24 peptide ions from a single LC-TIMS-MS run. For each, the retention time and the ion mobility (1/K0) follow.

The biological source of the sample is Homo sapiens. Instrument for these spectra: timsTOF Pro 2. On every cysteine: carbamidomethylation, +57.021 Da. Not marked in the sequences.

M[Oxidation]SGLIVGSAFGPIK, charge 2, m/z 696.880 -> 1/K0 1.005, RT 75.0 min
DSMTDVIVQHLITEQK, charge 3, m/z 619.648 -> 1/K0 0.872, RT 83.5 min
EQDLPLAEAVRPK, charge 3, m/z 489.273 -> 1/K0 0.840, RT 57.2 min
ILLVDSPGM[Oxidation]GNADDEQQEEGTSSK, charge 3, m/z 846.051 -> 1/K0 0.986, RT 58.0 min
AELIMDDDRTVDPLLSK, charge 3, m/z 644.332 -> 1/K0 0.878, RT 73.7 min
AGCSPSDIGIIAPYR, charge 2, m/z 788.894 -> 1/K0 1.060, RT 67.2 min
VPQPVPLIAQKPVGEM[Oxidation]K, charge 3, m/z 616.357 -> 1/K0 0.976, RT 57.7 min
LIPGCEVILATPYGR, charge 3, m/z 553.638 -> 1/K0 0.870, RT 78.1 min
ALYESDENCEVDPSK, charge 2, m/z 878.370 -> 1/K0 1.077, RT 46.1 min
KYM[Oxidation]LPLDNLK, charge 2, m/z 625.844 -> 1/K0 0.985, RT 57.6 min
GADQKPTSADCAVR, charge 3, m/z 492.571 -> 1/K0 0.815, RT 31.4 min
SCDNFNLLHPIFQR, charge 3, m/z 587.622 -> 1/K0 0.884, RT 76.6 min
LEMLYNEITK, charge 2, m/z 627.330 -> 1/K0 0.962, RT 67.1 min
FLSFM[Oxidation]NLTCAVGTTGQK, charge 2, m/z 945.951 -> 1/K0 1.155, RT 80.1 min
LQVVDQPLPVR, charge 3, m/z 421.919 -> 1/K0 0.804, RT 62.5 min
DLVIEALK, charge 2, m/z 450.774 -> 1/K0 0.817, RT 68.5 min
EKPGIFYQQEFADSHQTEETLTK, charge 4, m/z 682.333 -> 1/K0 0.958, RT 61.0 min
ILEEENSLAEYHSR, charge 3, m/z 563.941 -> 1/K0 0.867, RT 49.5 min
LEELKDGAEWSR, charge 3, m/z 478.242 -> 1/K0 0.824, RT 47.0 min
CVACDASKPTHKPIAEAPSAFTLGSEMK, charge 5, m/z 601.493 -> 1/K0 0.931, RT 57.1 min
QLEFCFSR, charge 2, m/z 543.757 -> 1/K0 0.900, RT 62.8 min
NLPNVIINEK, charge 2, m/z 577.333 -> 1/K0 0.942, RT 59.6 min
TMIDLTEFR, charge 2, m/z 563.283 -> 1/K0 0.908, RT 74.3 min
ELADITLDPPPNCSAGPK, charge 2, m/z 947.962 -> 1/K0 1.136, RT 66.5 min